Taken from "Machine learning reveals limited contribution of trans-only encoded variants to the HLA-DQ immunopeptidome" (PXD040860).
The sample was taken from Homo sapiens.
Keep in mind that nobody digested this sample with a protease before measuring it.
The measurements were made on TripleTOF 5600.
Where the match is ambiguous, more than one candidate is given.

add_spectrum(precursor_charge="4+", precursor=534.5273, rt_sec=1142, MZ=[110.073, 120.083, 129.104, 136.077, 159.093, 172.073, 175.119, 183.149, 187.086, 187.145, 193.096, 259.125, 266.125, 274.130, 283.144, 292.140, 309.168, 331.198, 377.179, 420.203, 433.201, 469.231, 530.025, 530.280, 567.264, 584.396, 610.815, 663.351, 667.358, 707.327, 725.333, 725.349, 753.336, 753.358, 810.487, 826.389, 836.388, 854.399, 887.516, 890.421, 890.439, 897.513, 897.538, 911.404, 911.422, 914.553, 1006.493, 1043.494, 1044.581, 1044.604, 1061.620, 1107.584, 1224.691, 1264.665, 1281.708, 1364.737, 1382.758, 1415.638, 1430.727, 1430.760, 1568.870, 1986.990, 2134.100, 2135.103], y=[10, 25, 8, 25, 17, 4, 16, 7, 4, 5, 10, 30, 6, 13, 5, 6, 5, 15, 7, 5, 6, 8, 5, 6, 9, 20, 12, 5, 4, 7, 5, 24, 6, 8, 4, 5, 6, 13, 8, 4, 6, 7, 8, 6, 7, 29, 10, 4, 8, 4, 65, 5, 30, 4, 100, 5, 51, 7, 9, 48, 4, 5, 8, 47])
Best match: GPHQFWTGYFSSRPALKR (confidence 0.99)
Theoretical neutral mass: 2134.0861 Da
Precursor mass error: -2.8 ppm
Bond coverage: 10 of 17
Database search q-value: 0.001
From protein: Lysosomal alpha-mannosidase (MAN2B1, O00754)
Organism: Homo sapiens
Order not fixed by the main ion series: G1-H3, S11-R13, P14-K17
Fragment ions:
110.073	imm H
120.083	imm F
136.077	imm Y
159.093	imm W
175.119	y1
266.125	HQ internal
274.130	b3-H2O
292.140	b3
377.179	b6²⁺
420.203	b4
530.025	p-H2O⁴⁺
530.280	p-NH3⁴⁺
567.264	b5
584.396	y5
725.349	a6
753.336	b6
810.487	y7-NH3
836.388	b7-H2O
854.399	b7
897.538	y8-NH3
911.422	b8
914.553	y8
1044.604	y9-NH3
1061.620	y9
1224.691	y10
1264.665	y11-NH3
1281.708	y11
1364.737	y12-H2O
1382.758	y12
1568.870	y13
2135.103	p